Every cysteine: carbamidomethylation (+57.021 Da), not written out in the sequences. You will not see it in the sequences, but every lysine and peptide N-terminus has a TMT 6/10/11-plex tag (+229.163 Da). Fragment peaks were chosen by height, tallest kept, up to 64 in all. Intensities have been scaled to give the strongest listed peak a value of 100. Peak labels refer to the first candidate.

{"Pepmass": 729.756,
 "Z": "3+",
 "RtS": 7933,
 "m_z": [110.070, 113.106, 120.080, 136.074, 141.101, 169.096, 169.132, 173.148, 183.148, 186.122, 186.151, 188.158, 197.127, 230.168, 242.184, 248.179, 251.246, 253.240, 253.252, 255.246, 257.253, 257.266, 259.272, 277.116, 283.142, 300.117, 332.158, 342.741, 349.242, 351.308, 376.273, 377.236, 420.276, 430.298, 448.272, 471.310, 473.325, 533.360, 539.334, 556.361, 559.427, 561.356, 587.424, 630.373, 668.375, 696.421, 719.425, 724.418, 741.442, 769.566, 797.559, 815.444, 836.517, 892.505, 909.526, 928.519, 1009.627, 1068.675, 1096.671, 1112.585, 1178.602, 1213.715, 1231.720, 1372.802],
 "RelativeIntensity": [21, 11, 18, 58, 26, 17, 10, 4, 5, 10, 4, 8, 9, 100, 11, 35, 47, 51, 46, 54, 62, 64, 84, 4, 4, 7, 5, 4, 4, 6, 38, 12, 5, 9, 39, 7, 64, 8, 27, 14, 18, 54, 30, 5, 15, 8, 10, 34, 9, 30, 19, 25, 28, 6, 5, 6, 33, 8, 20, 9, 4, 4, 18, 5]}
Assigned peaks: [(120.080, "imm. F"), (136.074, "imm. Y"), (230.168, "whole tag"), (300.117, "internal PDS"), (342.741, "b2++"), (376.273, "y1"), (539.334, "y2"), (559.427, "a1"), (587.424, "b1"), (630.373, "b7++"), (668.375, "y3"), (769.566, "a3"), (797.559, "b3"), (815.444, "y4"), (928.519, "y5"), (1009.627, "b5"), (1068.675, "a6"), (1096.671, "b6"), (1372.802, "b8")]
Putative IDs: {"KPIPDSYLFEYK": 0.99}
Modified residues: only the fixed ones
Formula: C97[13C]12H166N17[15N]3O26
Monoisotopic mass: 2186.2596 Da
Share of listed intensity explained: 33%
Bonds covered: 10 of 11
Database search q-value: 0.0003
Protein: Phosphatidylcholine transfer protein (MGAL_10B064444, A0A8B6DB69)
Species: Mytilus galloprovincialis
Precursor neutral mass: 2186.246 Da
Order not fixed by the main ion series: P4-D5

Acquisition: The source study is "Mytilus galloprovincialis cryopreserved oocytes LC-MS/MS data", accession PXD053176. Sample from Mytilus galloprovincialis. Sample details: material: oocytes; multiplexed conditions: seawater control, DMSO 1.5 M, ethylene glycol 1.5 M, each cryoprotectant with flash freezing or monitored slow freezing; fraction: 7. Enzyme used for proteolysis: trypsin. The mass spectrometer used for acquisition was LTQ Orbitrap Elite.